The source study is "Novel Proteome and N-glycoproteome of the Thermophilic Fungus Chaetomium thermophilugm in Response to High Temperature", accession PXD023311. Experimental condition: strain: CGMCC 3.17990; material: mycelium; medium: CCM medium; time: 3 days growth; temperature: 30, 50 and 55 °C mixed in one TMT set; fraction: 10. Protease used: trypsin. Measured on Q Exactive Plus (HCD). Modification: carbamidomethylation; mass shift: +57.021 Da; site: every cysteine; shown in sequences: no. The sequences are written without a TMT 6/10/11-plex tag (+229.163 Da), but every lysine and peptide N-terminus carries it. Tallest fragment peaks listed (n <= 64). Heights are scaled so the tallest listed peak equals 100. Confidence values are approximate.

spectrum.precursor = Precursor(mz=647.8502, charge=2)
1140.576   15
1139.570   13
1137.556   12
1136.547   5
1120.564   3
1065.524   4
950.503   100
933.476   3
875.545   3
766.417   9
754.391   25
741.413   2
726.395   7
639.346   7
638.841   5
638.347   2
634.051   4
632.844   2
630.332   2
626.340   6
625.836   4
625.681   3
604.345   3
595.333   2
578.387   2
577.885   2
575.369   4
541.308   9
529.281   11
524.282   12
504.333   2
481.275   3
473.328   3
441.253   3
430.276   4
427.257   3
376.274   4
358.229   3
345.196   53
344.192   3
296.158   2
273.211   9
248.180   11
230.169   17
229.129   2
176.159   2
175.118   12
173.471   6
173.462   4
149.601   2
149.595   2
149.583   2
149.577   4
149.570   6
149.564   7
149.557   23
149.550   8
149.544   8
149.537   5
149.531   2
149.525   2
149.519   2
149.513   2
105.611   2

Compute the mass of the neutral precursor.
1293.686 Da, i.e. (m/z − 1.00728) × 2.

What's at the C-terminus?
Arginine (R).

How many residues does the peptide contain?
10 amino acid residues.

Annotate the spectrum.
y1 +R 175.12 | y5 541.31 | y7 +PQ 766.42 | y9 +PS 950.50 | b1 +D 345.20 | b3 +PS 529.28 | b5 +PQ 754.39 | y2-17 229.13 | y5-17 524.28 | y9-17 933.48 | a5 726.40 | precursor-18(2+) 638.84 | internal-PPT 296.16 | intact tag 230.17 | precursor-18(2+) iso1 639.35

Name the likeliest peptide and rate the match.
DPSPQPPTAR - 0.98

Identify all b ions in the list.
b1, b3 and b5.

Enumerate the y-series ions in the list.
y1, y5, y7 and y9.

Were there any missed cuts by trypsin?
No site was missed.

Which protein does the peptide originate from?
Putative calcium-dependent phospholipid binding protein (CTHT_0008260, G0S004, Chaetomium thermophilum), residues 302 to 311.